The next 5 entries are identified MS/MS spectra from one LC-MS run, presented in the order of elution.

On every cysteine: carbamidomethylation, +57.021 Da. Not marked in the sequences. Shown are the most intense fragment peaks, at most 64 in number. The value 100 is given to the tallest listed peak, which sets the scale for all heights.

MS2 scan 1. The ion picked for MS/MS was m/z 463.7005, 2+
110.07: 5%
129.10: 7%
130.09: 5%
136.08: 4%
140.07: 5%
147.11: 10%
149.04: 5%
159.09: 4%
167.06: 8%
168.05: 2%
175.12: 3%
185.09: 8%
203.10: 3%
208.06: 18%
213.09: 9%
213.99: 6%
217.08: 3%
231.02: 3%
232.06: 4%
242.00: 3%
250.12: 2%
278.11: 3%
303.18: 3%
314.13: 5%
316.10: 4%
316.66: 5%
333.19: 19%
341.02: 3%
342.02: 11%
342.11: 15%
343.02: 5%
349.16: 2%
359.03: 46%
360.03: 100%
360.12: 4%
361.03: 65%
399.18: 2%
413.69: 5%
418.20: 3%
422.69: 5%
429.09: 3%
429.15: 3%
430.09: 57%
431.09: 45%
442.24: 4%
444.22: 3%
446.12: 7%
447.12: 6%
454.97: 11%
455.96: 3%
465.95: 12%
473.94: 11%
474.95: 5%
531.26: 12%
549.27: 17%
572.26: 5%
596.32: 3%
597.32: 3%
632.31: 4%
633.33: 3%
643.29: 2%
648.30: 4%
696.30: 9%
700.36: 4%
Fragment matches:
ion	m/z
y1	147.11
y2	333.19
y4	549.27
y5	696.30
y6++	399.18
y1-H2O	129.10
y1-NH3	130.09
y3-H2O	444.22
y4-H2O	531.26
y5-CH4SO	632.31
b2-H2O	213.09
b3-CH4SO	314.13
b3-H2O	360.12
a2	203.10
imm. W	159.09
Assignment: ETM(ox)SEWK 0.99
Theoretical neutral mass: 925.3851 Da; Precursor error: +1.4 ppm; Order taken from the database: S4-E5

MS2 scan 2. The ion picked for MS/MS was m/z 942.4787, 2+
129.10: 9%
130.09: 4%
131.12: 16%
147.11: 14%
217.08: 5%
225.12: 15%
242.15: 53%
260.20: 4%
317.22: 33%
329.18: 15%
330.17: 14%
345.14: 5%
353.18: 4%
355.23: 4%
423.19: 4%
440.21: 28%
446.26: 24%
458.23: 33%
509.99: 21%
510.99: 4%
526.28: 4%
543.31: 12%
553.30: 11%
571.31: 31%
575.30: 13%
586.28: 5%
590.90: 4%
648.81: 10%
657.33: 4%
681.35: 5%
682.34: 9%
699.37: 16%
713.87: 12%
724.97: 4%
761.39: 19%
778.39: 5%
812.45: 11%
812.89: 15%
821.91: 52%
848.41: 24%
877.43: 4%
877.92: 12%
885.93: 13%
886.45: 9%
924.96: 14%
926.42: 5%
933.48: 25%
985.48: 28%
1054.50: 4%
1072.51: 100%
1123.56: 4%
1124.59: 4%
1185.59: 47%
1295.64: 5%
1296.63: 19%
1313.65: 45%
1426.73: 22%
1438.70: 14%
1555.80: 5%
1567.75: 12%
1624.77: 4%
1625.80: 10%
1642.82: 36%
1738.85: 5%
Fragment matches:
ion	m/z
y1	147.11
y2	260.20
y3	317.22
y4	446.26
y5	575.30
y6	761.39
y7	848.41
y8	985.48
y9	1072.51
y10	1185.59
y11	1313.65
y11++	657.33
y12	1426.73
y12++	713.87
y13	1555.80
y13++	778.39
y14	1642.82
y14++	821.91
y15++	885.93
b2	242.15
b3	329.18
b4	458.23
b5	571.31
b6	699.37
b7	812.45
b10	1123.56
b12	1438.70
b13	1567.75
b14	1624.77
b14++	812.89
y1-H2O	129.10
y1-NH3	130.09
y9-H2O	1054.50
y11-H2O	1295.64
y11-NH3	1296.63
y11-NH3++	648.81
y14-NH3	1625.80
y15-NH3++	877.43
b2-NH3	225.12
b4-H2O	440.21
b5-H2O	553.30
b6-H2O	681.35
b6-NH3	682.34
a5	543.31
p-H2O++	933.48
internal SE	217.08
internal SEI	330.17
internal QSE	345.14
internal IQI	355.23
Assignment: LQSEIQISHSWEEGLK 0.99
Theoretical neutral mass: 1882.9425 Da; Precursor error: +0.2 ppm; Order taken from the database: none

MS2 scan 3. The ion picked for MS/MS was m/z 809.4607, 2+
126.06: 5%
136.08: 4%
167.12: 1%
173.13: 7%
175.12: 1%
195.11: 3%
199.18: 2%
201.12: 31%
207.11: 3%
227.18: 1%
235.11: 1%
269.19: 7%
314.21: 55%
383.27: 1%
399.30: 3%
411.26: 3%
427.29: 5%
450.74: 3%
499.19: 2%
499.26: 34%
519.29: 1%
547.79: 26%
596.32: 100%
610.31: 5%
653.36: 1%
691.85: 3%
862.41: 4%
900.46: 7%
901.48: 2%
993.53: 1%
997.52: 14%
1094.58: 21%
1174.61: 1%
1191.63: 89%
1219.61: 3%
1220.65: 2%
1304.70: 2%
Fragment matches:
ion	m/z
y1	175.12
y5	519.29
y8	900.46
y8++	450.74
y9	997.52
y9++	499.26
y10	1094.58
y10++	547.79
y11	1191.63
y11++	596.32
y12	1304.70
b2	201.12
b3	314.21
b4	427.29
y11-NH3	1174.61
a2	173.13
a4	399.30
internal PP-CO	167.12
internal PP	195.11
internal LL-CO	199.18
internal LL	227.18
Assignment: SLLLPPPPFHGSISR 0.99
Theoretical neutral mass: 1616.9039 Da; Precursor error: +1.8 ppm; Order taken from the database: S1-L2, P8-H10, G11-S14

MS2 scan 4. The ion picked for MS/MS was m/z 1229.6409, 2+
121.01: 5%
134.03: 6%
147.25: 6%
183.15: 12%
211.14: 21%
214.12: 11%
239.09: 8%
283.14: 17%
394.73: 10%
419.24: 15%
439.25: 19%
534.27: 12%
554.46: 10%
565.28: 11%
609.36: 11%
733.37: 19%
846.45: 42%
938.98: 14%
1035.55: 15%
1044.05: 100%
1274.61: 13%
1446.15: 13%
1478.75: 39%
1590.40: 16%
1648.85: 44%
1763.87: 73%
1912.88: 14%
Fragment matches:
ion	m/z
y3	419.24
y4	534.27
y6	733.37
y7	846.45
y13	1478.75
y15	1648.85
y16	1763.87
y17++	938.98
y19++	1044.05
b2	214.12
y19-NH3++	1035.55
b3-H2O	283.14
internal PL-CO	183.15
internal PL	211.14
internal PLIN(deam)	439.25
internal PLIN(deam)GL	609.36
Assignment: VNSAPLIN(deam)GLGFNSQVLQADMLR 0.90
Theoretical neutral mass: 2457.2686 Da; Precursor error: -0.5 ppm; Order taken from the database: V1-N2, S3-A4, P5-L6, G9-L10, G11-V16, Q18-A19, M21-R23

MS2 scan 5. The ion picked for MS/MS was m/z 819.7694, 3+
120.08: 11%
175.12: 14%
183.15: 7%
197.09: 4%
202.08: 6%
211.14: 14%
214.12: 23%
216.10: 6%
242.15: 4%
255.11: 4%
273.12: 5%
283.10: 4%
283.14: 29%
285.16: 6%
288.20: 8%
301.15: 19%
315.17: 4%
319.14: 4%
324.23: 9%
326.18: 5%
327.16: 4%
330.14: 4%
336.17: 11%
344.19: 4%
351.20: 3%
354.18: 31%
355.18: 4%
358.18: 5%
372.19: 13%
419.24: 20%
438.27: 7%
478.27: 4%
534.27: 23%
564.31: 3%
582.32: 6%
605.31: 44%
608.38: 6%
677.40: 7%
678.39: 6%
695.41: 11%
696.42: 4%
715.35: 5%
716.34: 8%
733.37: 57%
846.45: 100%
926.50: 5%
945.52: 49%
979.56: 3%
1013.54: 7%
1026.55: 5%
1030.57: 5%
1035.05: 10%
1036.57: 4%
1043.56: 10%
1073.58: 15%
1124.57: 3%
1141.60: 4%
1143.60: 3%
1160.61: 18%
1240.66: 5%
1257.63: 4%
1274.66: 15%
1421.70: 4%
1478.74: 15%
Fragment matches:
ion	m/z
y1	175.12
y2	288.20
y3	419.24
y4	534.27
y5	605.31
y6	733.37
y7	846.45
y8	945.52
y9	1073.58
y10	1160.61
y11	1274.66
y13	1478.74
y19++	1043.56
b2	214.12
b3	301.15
b4	372.19
b6	582.32
b7	695.41
b10	979.56
y6-H2O	715.35
y6-NH3	716.34
y6-H2O++	358.18
y11-NH3	1257.63
y19-NH3++	1035.05
b2-NH3	197.09
b3-H2O	283.14
b4-H2O	354.18
b6-H2O	564.31
b7-H2O	677.40
a4	344.19
internal PL-CO	183.15
internal NS	202.08
internal PL	211.14
internal SQ	216.10
internal LQ	242.15
internal NSA-H2O	255.11
internal NSA	273.12
internal ING	285.16
internal SQV	315.17
internal GFN	319.14
internal PLI	324.23
internal NSQ	330.14
internal PLIN	438.27
imm. F	120.08
Assignment: VNSAPLINGLGFNSQVLQADMLR 0.99
Theoretical neutral mass: 2456.2846 Da; Precursor error: +0.7 ppm; Order taken from the database: V1-N2, P5-L6, N8-L10, G11-F12

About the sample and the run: The biological material was derived from Homo sapiens. The peptides come from proteins digested with trypsin. MS/MS fragmentation: HCD.